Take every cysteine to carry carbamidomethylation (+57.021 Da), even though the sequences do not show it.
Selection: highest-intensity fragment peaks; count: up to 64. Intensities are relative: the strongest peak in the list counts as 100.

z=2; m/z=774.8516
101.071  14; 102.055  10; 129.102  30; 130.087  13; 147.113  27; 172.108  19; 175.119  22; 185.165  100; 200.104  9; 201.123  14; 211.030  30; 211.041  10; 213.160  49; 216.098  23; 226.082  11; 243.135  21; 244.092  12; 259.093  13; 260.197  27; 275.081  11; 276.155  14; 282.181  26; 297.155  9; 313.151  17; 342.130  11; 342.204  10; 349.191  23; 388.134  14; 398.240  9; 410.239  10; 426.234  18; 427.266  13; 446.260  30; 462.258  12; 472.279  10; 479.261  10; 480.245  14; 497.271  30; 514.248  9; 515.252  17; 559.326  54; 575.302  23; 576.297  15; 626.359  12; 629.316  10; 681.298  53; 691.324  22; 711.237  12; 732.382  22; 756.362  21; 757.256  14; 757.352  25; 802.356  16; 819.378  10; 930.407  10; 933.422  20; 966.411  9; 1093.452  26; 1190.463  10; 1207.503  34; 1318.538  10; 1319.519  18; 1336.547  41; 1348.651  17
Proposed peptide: VIENCNQDNSDLK, 99%
Chemical formula: C61H101N19O26S
Share of listed intensity explained: 40%
Cleavages seen: 10 of 12
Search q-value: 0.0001
Peptide ends: one end was not made by the enzyme
Residues the ladder does not order: V1-I2, S10-D11
Annotation:
a2: 185.165
b2: 213.160
y11: 1336.547
y10: 1207.503
y1-H2O: 129.102
y1: 147.113
y2: 260.197
y9: 1093.452
y6: 691.324
y8: 933.422
y11-NH3: 1319.519
y7-NH3: 802.356
y5: 576.297
immonium Q: 101.071
y1-NH3: 130.087
y4: 462.258
y11-H2O: 1318.538
y10-NH3: 1190.463
y7: 819.378
b3: 342.204
immonium E: 102.055

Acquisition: Sample: Actinia fragacea. The sample: extract: SDT buffer protein extract, trypsin digest. Protein cleavage by trypsin. How were the spectra acquired? On Q Exactive HF, using HCD.